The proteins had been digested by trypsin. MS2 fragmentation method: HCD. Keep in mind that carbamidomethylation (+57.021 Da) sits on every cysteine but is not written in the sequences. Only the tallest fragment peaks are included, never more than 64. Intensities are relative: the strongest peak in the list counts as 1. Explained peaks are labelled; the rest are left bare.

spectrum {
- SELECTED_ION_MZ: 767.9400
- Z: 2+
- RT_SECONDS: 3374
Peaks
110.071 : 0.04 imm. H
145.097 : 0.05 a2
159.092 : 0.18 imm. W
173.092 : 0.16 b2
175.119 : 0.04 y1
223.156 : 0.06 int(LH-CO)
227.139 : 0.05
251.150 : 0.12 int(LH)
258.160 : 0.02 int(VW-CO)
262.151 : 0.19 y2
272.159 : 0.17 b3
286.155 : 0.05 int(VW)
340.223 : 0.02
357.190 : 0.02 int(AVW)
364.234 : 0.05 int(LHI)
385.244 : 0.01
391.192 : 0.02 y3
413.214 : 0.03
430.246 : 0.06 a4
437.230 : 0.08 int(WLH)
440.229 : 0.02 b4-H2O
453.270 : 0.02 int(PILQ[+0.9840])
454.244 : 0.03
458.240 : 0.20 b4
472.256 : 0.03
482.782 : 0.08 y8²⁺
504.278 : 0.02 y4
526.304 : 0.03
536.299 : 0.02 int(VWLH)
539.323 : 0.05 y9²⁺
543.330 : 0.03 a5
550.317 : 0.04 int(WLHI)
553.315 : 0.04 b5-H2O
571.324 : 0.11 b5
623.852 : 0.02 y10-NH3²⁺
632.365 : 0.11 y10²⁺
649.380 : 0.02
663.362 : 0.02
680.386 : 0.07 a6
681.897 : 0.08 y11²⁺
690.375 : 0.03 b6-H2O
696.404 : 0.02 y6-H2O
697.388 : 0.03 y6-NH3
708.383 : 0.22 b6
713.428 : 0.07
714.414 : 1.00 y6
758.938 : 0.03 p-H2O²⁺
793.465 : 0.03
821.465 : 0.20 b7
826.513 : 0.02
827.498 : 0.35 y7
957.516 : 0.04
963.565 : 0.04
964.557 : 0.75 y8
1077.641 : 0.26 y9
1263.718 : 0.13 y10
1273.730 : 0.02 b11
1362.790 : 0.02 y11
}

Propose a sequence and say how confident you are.
TAVWLHIPILQ[+0.9840]SR
Probability: 0.99